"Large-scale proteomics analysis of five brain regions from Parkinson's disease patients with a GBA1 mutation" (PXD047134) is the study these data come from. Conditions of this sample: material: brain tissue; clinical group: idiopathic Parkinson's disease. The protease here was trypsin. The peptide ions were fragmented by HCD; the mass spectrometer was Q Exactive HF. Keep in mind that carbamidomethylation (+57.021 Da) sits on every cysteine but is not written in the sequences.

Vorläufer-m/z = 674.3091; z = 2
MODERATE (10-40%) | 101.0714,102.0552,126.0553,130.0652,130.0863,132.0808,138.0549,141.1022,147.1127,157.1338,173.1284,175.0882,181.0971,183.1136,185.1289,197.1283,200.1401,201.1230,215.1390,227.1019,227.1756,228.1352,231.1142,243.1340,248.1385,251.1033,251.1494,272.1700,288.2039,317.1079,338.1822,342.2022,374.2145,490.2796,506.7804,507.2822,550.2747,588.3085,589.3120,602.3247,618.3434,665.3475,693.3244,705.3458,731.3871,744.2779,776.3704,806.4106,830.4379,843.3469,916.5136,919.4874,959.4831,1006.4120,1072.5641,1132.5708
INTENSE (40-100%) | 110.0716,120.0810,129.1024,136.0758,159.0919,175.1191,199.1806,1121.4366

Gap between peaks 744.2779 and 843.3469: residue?
Spacing 99.0690 -> valine (V), residue mass 99.0684.

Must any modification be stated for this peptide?
None.

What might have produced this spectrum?
LLDYVMCDYR [99%]

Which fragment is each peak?
175.1191 is y1, 338.1822 is y2, 744.2779 is y5, 843.3469 is y6, 1006.4120 is y7, 1121.4366 is y8, 227.1756 is b2, 342.2022 is b3, 199.1806 is a2, 136.0758 is imm Y
Likely also present: IHNANPELTDGQIQAMLR [z=3] - 251.1494 is b2, 288.2039 is y2, 490.2796 is y4, 550.2747 is b5, 618.3434 is y5, 776.3704 is b7, 1132.5708 is y10